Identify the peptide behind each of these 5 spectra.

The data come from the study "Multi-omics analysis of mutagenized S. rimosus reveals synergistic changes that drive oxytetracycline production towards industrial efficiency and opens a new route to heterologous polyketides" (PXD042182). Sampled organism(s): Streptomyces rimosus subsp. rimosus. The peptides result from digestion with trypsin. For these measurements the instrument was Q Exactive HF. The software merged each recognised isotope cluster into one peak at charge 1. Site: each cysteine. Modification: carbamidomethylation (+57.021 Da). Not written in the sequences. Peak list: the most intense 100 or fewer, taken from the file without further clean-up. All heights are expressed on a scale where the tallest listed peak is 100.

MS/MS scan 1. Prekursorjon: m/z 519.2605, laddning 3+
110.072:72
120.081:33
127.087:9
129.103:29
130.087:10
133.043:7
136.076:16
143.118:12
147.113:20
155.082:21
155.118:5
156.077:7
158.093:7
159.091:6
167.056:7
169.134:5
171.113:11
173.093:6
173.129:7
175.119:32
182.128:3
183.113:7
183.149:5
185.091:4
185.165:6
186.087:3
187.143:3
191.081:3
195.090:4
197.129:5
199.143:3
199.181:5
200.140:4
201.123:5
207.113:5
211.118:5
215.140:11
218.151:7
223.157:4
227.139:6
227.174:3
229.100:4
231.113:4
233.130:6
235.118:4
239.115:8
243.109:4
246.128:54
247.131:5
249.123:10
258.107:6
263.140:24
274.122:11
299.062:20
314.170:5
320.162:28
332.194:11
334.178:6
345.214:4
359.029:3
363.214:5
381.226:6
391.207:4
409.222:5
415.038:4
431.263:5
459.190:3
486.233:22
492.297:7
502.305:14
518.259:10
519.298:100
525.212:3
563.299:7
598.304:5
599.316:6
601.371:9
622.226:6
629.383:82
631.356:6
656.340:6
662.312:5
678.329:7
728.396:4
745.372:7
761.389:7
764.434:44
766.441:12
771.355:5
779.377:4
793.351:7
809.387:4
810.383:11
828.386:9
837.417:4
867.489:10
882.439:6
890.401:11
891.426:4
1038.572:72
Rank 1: RVDDIGDGPLANDAK
Match probability: 0.90
Other possibilities: nothing close
Share of listed intensity explained: 17%
Protein: 15-cis-phytoene synthase (crtB2, A0ABY3YVI2)
Stretches of unproven order: R1-D4, D7-G8, P9-D13
Ion assignments:
147.113,y1 +K
218.151,y2 +A
728.396,y7
486.233,b4
599.316,b5 +I
656.340,b6 +G
828.386,b8 +DG
129.103,y1-18
130.087,y1-17
200.140,y2-18
201.123,y2-17
882.439,y9-18
120.081,b2-17^2
320.162,b6-17^2
810.383,b8-18

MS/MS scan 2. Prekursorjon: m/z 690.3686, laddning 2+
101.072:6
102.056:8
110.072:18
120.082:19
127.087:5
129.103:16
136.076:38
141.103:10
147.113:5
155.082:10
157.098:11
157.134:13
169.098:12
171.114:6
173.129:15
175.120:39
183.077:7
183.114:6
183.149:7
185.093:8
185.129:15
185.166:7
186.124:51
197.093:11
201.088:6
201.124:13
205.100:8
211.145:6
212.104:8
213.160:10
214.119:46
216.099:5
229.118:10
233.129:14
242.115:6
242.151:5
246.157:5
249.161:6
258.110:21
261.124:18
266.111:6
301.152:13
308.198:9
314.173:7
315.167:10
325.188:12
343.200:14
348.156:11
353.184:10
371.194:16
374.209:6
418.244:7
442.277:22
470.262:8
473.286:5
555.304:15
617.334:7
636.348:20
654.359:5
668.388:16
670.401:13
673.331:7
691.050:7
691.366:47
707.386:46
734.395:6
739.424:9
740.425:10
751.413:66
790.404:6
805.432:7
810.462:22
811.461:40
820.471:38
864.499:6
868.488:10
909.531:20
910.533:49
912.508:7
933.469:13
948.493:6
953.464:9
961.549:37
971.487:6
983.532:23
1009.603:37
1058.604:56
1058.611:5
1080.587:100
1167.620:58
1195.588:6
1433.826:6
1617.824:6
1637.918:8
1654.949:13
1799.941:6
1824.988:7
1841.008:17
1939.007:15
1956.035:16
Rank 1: YGTPPLPPDIGPR
Match probability: 0.99
Other possibilities: nothing close
Share of listed intensity explained: 18%
Protein: Beta-ketoacyl synthase N-terminal domain-containing protein (SRIMR7_04870, A0ABY3YTX9)
Stretches of unproven order: Y1-T3, P8-D9, I10-P12
Ion assignments:
175.120,y1 +R
442.277,y4 +IGP
654.359,y6 +PD
751.413,y7 +P
864.499,y8 +L
961.549,y9 +P
1058.604,y10 +P
636.348,y6-18
805.432,b8-18
136.076,imm Y

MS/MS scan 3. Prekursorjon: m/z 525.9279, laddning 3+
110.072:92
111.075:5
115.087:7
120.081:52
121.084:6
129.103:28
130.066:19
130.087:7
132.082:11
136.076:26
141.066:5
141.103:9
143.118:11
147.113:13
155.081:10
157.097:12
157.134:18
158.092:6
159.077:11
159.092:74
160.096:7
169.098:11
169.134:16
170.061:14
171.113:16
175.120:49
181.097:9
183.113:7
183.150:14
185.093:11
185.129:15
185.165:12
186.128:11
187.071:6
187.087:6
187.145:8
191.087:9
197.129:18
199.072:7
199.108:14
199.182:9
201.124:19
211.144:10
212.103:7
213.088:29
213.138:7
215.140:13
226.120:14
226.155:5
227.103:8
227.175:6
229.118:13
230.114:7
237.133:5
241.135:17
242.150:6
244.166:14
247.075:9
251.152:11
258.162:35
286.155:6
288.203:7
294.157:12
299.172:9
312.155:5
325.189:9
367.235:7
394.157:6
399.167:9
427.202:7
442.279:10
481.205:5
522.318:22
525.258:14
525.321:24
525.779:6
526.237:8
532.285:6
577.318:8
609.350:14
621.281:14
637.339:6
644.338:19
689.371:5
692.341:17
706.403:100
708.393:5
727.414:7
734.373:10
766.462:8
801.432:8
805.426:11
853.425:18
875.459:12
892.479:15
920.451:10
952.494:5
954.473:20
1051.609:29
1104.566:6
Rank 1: WVGEPDWPSPHIR
Match probability: 0.99
Other possibilities: nothing close
Share of listed intensity explained: 33%
Protein: Cocaine esterase (cocE2, A0ABY3YVW6)
Stretches of unproven order: W1-V2, G3-E4, P5-D6
Ion assignments:
175.120,y1 +R
288.203,y2 +I
213.138,y3^2 +H
522.318,y4 +P
609.350,y5 +S
706.403,y6 +P
892.479,y7 +W
1104.566,y9 +PD
286.155,b2 +WV
158.092,y1-17
689.371,y6-17
875.459,y7-17
258.162,a2
399.167,internal PDW
110.072,imm H
159.092,imm W
111.075,imm H isotope
160.096,imm W isotope

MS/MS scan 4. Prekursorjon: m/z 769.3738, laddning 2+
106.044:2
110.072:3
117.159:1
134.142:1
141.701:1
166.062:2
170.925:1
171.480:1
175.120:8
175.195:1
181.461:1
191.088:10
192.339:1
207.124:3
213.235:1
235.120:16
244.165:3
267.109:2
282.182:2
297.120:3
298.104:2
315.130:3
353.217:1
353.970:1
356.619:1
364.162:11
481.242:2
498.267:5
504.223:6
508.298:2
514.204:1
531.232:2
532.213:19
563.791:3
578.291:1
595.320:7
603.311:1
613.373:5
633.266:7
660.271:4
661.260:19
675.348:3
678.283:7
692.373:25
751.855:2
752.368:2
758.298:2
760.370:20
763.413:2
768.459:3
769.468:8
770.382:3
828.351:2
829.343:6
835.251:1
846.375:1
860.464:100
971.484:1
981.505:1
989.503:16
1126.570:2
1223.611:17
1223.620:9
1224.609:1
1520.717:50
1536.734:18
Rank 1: QGEPHEPAPPPPER
Match probability: 0.99
Other possibilities: nothing close
Share of listed intensity explained: 65%
Protein: Uncharacterized protein (SRIMR7_13465, A0ABY3Z3V8)
Stretches of unproven order: Q1-E3, P11-E13
Ion assignments:
175.120,y1 +R
498.267,y4 +PPE
595.320,y5 +P
692.373,y6 +P
763.413,y7 +A
860.464,y8 +P
989.503,y9 +E
1126.570,y10 +H
563.791,y10^2
1223.620,y11 +P
315.130,b3 +QGE
678.283,b6 +PHE
846.375,b8 +PA
481.242,y4-17
578.291,y5-17
675.348,y6-17
603.311,y11-18^2
297.120,b3-18
298.104,b3-17
531.232,b5-18
532.213,b5-17
660.271,b6-18
661.260,b6-17
829.343,b8-17
760.370,prec-18^2
207.124,internal PH-28
235.120,internal PH
267.109,internal HE
364.162,internal EPH
110.072,imm H

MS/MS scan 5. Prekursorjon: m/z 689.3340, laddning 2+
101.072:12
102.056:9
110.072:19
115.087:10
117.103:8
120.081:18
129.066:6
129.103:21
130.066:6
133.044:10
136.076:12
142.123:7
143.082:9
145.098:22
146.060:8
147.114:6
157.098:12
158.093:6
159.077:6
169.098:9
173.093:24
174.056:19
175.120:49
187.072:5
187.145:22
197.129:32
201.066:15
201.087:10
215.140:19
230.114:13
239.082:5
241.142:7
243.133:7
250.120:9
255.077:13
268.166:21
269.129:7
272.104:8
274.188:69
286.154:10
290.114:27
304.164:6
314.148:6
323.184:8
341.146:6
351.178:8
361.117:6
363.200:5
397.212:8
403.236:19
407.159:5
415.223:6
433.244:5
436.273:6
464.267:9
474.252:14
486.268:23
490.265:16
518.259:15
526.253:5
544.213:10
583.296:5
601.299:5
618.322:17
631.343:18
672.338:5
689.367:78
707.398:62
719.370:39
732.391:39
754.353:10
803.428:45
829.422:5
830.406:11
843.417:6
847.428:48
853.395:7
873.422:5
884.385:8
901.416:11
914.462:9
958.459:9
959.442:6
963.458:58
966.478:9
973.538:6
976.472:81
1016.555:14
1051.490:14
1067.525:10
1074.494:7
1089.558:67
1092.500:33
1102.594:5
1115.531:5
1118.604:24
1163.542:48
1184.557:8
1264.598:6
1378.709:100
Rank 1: LTAECATLDEVR
Match probability: 0.90
Other possibilities: nothing close
Share of listed intensity explained: 30%
Protein: HAD family hydrolase (SRIMR7_28320, A0ABY3Z8E1)
Stretches of unproven order: D9-E10
Ion assignments:
175.120,y1 +R
274.188,y2 +V
518.259,y4 +DE
631.343,y5 +L
732.391,y6 +T
803.428,y7 +A
963.458,y8 +C
1092.500,y9 +E
1163.542,y10 +A
1264.598,y11 +T
215.140,b2 +LT
415.223,b4 +AE
158.093,y1-17
1074.494,y9-18
197.129,b2-18
268.166,b3-18
397.212,b4-18
187.145,a2
361.117,internal AEC
102.056,imm E
133.044,imm C(cam)